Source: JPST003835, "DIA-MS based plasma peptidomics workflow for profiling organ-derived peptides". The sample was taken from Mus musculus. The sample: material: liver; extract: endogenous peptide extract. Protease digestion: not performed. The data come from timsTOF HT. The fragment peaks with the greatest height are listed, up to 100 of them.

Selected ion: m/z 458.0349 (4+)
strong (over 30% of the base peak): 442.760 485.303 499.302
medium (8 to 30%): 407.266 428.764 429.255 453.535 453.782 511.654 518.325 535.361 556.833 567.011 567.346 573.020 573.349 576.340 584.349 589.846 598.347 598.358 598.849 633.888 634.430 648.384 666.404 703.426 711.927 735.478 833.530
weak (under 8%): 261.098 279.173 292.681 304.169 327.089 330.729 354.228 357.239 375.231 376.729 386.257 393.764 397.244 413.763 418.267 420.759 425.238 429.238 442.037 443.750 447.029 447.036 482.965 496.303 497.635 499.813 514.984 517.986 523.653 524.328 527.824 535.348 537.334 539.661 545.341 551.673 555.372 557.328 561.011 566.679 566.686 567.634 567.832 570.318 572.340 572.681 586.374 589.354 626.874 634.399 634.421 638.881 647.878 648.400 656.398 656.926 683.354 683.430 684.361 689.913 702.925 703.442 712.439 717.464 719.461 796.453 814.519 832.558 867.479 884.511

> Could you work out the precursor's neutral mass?
1828.110 Da, the result of (m/z minus 1.00728) times 4.

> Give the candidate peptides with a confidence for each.
#1 ALRSRVSNLPTVKKFL - secure, 99%

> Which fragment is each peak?
y2 = 279.173, y3 = 407.266, y4 = 535.361, y5 = 634.430, y6 = 735.478, b5(2+) = 292.681, b6 = 683.430, b8 = 884.511, b8(2+) = 442.760, b9(2+) = 499.302, b11(2+) = 598.347, b12(2+) = 647.878, b13(2+) = 711.927, b15(3+) = 566.679, y4-17 = 518.325, y6-18 = 717.464, y7-18 = 814.519, b5-17 = 567.346, b6-17 = 666.404, b7-18(2+) = 376.729, b8-17 = 867.479, b11-18(2+) = 589.354, b11-17(2+) = 589.846, b12-18(2+) = 638.881, b13-18(2+) = 702.925, b13-17(2+) = 703.426, p-18(4+) = 453.535, p-17(4+) = 453.782, b11(2+) M+1 = 598.849, b12(2+) M+1 = 648.384